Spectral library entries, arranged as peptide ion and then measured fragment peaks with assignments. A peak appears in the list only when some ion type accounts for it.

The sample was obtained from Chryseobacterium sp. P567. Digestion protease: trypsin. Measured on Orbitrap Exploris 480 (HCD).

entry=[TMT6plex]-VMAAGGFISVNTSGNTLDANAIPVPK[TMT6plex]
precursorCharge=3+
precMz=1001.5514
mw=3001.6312
# m/e,Relative,ion
120.0808,4.38,imm F
169.1336,4.48,internal PV-28
186.0874,2.13,internal AN
197.1284,2.72,internal PV
216.0978,4.42,internal NT
230.1703,11.42,tag ion
257.1248,2.47,internal ANA
273.1195,1.88,internal GNT
301.1149,1.81,internal DAN
301.2444,2.59,a1
329.2391,6.27,b1
360.1511,1.97,internal NTSG
372.1517,5.18,internal DANA
376.2758,5.83,y1
460.2802,3.79,b2
473.3286,100.00,y2
531.3162,6.01,b3
572.3972,3.41,y3
602.3533,7.31,b4
659.3745,3.87,b5
669.4498,63.23,y4
716.3966,10.17,b6
782.5334,7.29,y5
835.4722,3.75,a7
853.5711,2.68,y6
863.4637,19.62,b7
948.5580,1.38,a8
967.6160,1.87,y7
976.5482,19.90,b8
1045.5707,5.59,b9-18
1063.5806,13.28,b9
1144.6399,8.41,b10-18
1153.6771,1.59,y9
1162.6489,7.08,b10
1276.6918,7.93,b11
1377.7396,3.18,b12
1464.7722,2.54,b13
1521.7954,1.50,b14
1635.8307,1.47,b15
END
Assignment confidence: 99%

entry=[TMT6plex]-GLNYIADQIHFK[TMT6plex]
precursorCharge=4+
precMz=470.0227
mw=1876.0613
# m/e,Relative,ion
110.0711,26.51,imm H
136.0757,89.65,imm Y
157.1337,1.91,internal IA-28
159.0763,2.17,internal AD-28
185.1284,2.67,internal IA
187.0714,7.62,internal AD
230.1702,8.41,tag ion
244.0928,8.27,internal DQ
251.1509,2.43,internal IH
257.1396,2.98,internal HF-28
285.1346,2.78,internal HF
287.1917,12.70,b1
300.1556,1.72,internal IAD
315.1301,24.96,internal ADQ
330.7054,36.23,y3^2
372.2810,8.91,a2
376.2759,32.50,y1
387.2476,5.51,y4^2
400.2759,28.03,b2
428.2143,5.86,internal IADQ
442.7642,8.40,y5-17^2
451.2772,4.12,y5^2
486.3239,11.07,a3
494.2348,1.53,internal DQIH
508.7901,10.25,y6^2
514.3187,100.00,b3
523.3442,65.23,y2
535.7987,2.40,y7-17^2
544.3088,43.29,y7^2
600.8510,7.87,y8^2
649.3870,31.49,a4
660.4041,54.79,y3
677.3820,52.73,b4
773.4895,7.57,y4
END
Assignment confidence: 99%